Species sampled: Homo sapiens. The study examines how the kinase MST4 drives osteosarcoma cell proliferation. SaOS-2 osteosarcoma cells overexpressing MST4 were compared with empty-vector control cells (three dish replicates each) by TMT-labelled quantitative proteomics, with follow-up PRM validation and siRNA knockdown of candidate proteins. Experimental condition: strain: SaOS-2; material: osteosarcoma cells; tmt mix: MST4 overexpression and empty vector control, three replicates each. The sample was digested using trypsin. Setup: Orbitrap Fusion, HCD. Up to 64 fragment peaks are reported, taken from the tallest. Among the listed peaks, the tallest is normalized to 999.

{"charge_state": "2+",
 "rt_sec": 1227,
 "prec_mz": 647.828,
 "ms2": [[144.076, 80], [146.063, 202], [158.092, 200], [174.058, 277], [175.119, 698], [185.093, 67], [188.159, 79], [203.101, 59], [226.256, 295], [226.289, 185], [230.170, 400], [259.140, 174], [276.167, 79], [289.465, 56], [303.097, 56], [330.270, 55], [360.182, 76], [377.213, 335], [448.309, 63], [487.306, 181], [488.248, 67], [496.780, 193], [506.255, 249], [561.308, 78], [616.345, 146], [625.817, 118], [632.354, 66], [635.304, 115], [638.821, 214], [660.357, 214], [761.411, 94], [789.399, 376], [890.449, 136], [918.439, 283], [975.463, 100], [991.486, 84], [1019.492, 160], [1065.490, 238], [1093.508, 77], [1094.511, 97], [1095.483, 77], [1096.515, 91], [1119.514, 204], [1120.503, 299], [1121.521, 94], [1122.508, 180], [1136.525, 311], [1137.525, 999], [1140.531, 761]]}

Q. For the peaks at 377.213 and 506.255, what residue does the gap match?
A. The gap is 129.042, which matches glutamate (E), residue mass 129.043.

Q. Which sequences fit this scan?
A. [Acetyl]-MEK[TMT6plex]EETTR - 0.99

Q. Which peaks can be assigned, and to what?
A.
mz,ion
146.06,a1
158.09,y1-NH3
174.06,b1
175.12,y1
185.09,internal TT-H2O
203.10,internal TT
230.17,tag ion
259.14,y2-NH3
276.17,y2
303.10,b2
377.21,y3
487.31,internal EK[TMT6plex]
488.25,y4-H2O
496.78,y6(2+)
506.26,y4
561.31,y7(2+)
616.35,internal EK[TMT6plex]E
635.30,y5
638.82,p-H2O(2+)
660.36,b3
789.40,b4
890.45,a5
918.44,b5
1019.49,b6

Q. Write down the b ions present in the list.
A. b1, b2, b3, b4, b5 and b6.